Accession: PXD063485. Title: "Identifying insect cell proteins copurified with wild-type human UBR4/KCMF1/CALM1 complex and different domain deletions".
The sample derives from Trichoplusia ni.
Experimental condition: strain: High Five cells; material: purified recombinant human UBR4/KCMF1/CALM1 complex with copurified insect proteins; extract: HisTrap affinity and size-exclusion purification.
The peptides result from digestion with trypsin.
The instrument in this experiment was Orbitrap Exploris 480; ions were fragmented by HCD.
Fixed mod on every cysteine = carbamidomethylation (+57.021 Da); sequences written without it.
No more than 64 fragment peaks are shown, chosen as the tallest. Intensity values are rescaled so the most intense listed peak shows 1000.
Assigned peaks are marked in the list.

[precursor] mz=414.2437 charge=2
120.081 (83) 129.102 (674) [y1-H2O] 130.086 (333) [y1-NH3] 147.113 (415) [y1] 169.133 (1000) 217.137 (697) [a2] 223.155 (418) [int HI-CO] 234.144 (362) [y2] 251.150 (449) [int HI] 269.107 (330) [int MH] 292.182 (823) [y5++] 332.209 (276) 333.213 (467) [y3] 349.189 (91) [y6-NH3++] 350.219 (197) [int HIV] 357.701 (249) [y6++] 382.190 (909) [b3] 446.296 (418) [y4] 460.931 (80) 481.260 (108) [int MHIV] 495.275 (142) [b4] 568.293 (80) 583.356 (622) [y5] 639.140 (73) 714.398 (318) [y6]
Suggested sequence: LMHIVSK
Confidence: 0.99
Modified residues: none
Formula: C37H66N10O9S
Theoretical neutral mass: 826.4735 Da
Precursor error: -0.8 ppm
Explained intensity: 83%
Backbone bonds with an ion: 6 of 6
Observed mass: 826.473 Da
Order taken from the database: none